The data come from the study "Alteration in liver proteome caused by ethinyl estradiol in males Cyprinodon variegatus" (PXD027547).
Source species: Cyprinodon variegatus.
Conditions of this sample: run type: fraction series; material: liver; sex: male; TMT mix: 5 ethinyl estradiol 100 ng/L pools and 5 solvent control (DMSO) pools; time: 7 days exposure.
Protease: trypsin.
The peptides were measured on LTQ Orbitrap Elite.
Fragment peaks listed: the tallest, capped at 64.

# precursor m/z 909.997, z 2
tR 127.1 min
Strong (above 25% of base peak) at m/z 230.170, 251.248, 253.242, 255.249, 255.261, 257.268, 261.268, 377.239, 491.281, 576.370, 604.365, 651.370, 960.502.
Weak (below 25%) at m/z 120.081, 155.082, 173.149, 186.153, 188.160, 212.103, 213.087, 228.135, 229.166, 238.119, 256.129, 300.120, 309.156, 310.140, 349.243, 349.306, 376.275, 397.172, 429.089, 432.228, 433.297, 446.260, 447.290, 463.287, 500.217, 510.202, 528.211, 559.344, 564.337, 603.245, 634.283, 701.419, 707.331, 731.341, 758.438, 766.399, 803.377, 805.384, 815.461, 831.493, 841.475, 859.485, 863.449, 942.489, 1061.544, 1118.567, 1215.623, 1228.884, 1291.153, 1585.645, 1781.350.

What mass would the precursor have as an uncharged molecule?
1817.979 Da, where the mass equals 2 times (m/z − 1.00728).

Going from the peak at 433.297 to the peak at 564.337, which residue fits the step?
The step is 131.040; methionine (M) has residue mass 131.040 and matches it.

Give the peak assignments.
120.081 imm F, 155.082 internal-PG, 213.087 internal-PD, 228.135 internal-NL, 230.170 intact tag, 238.119 internal-PGT-H2O, 256.129 internal-PGT, 300.120 internal-PDS, 310.140 internal-PPD, 349.243 a1, 376.275 y1, 377.239 b1, 397.172 internal-PPDS, 432.228 y6++, 433.297 y2, 463.287 a2, 491.281 b2, 528.211 internal-PPDSM, 564.337 y3, 576.370 a3, 604.365 b3, 651.370 y4, 701.419 b4, 758.438 b5, 766.399 y5, 831.493 a6, 841.475 b6-H2O, 859.485 b6, 863.449 y6, 942.489 y7-H2O, 960.502 y7, 1061.544 y8, 1118.567 y9, 1215.623 y10

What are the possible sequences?
1. (+229.16)-FNLPGTPPDSMGK(+229.16) [very strong]

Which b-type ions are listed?
b1, b2, b3, b4, b5 and b6.